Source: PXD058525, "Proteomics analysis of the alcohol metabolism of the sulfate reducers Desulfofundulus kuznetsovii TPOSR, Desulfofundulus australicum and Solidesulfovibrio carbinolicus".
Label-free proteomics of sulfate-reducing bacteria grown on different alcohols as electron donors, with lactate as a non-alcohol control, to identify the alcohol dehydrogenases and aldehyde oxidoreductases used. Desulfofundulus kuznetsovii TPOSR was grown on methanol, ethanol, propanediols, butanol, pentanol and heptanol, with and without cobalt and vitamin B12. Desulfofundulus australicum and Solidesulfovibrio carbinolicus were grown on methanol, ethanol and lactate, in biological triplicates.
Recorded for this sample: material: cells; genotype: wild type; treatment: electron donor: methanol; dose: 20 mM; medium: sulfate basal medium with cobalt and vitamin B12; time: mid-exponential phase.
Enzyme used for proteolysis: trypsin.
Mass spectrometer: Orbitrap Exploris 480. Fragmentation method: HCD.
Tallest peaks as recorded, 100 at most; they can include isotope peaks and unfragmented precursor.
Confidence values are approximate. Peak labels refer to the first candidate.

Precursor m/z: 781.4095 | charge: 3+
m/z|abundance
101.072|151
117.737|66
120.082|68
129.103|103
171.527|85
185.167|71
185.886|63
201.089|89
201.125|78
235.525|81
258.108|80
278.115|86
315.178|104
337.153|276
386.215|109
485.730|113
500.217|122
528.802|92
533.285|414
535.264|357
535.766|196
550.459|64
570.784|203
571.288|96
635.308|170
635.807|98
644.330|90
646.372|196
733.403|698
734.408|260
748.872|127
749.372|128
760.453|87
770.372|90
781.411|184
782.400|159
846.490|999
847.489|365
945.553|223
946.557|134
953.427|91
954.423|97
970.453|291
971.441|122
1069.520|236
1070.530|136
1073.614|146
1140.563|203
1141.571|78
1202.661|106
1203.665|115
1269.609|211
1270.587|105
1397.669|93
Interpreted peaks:
| m/z | ion |
|---|---|
| 1073.614 | y10 |
| 1202.661 | y11 +E |
| 1069.520 | b9 |
| 1140.563 | b10 +A |
| 1269.609 | b11 +E |
| 129.103 | y1-H2O |
| 120.082 | immonium F |
| 1070.530 | b9 M+1 |
| 1141.571 | b10 M+1 |
| 1203.665 | y11 M+1 |
Candidate peptides:
#1 FWPELAEVPAEAAVEAETRVK (low)